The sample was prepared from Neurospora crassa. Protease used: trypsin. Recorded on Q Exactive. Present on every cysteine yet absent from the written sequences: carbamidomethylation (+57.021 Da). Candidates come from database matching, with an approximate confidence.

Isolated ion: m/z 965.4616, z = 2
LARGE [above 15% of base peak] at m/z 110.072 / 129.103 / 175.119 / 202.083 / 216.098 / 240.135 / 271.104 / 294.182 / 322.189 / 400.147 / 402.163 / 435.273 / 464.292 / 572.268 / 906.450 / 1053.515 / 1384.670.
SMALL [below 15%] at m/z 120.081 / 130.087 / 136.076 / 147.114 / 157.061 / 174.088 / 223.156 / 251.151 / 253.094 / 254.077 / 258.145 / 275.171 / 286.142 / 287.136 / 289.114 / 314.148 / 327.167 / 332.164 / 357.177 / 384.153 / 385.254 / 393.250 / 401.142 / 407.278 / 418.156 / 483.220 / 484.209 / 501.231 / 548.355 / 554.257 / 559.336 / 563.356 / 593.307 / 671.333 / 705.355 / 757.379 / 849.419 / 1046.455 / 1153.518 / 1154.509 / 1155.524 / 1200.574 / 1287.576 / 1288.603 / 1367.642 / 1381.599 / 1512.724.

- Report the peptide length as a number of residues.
  18 residues in total.

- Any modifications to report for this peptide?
  No, none to report.

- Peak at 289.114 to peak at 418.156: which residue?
  The two peaks differ by 129.042; this matches glutamate (E), residue mass 129.043.

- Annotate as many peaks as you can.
  1384.670: y13, 202.083: b2, 240.135: internal TVG-H2O, 906.450: y9, 271.104: b3-H2O, 1053.515: y10, 175.119: y1, 400.147: b4-H2O, 120.081: F immonium, 174.088: a2, 849.419: y8, 418.156: b4, 1200.574: y11, 1367.642: y13-NH3, 1512.724: b15, 258.145: internal TVG, 705.355: y6, 289.114: b3

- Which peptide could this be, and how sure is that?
    NSSEKPSFFGGSSTVGWR: near certain

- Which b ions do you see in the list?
  b2, b3, b4 and b15.